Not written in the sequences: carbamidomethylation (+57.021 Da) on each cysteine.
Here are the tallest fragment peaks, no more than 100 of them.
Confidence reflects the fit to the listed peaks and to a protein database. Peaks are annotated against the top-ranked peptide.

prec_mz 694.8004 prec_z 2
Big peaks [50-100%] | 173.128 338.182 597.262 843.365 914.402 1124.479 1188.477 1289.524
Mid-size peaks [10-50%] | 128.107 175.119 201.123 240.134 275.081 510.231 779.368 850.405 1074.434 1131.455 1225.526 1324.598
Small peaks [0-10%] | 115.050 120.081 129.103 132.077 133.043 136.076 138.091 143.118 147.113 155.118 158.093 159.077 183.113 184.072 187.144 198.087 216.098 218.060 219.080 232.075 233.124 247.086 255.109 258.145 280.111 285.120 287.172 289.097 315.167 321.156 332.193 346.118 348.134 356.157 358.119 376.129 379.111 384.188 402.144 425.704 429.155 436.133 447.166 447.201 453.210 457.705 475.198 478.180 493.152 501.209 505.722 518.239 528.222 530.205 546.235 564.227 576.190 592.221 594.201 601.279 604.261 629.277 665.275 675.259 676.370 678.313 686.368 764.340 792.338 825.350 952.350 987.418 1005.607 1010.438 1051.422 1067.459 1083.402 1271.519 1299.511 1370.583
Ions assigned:
175.119: y1
338.182: y2
453.210: y3
510.231: y4
597.262: y5
843.365: y7
914.402: y8
457.705: y8^2
1074.434: y9
1131.455: y10
1188.477: y11
1289.524: y12
201.123: b2
258.145: b3
315.167: b4
475.198: b5
546.235: b6
792.338: b8
1051.422: b11
158.093: y1-17
321.156: y2-17
779.368: y7-64
825.350: y7-18
850.405: y8-64
425.704: y8-64^2
1010.438: y9-64
1067.459: y10-64
1124.479: y11-64
1225.526: y12-64
1271.519: y12-18
183.113: b2-18
240.134: b3-18
528.222: b6-18
675.259: b7-18
987.418: b11-64
173.128: a2
287.172: a4
447.201: a5
518.239: a6
764.340: a8
115.050: internal-GG
159.077: internal-TG
198.087: internal-TGG-18
216.098: internal-TGG
218.060: internal-GC
219.080: internal-AM(ox)
232.075: internal-CA
275.081: internal-GGC
289.097: internal-GCA
346.118: internal-GGCA
376.129: internal-TGGC
379.111: internal-CAM(ox)
436.133: internal-GCAM(ox)
478.180: internal-CAM(ox)V
133.043: immonium C(cam)
136.076: immonium Y
Candidates: {"VTGGCAM(ox)VSGDYR": 0.99}
Formula: C55H89N17O21S2; Error: +0.2 ppm; Explained intensity: 85%; Backbone bonds with an ion: 11 of 12; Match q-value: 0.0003

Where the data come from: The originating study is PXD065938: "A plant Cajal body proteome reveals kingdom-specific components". The sample comes from Nicotiana benthamiana. Experimental condition: material: leaf nuclear fractions and isolated Cajal bodies; extract: fluorescence-activated sorted nuclei and particles, crosslink reversed; method: label-free, Orbitrap Exploris 480, top20 HCD; pooled peak list. Protein digestion was performed with trypsin. Peaks come from MaxQuant's processed lists, in which most multiply charged fragments are given as 1+.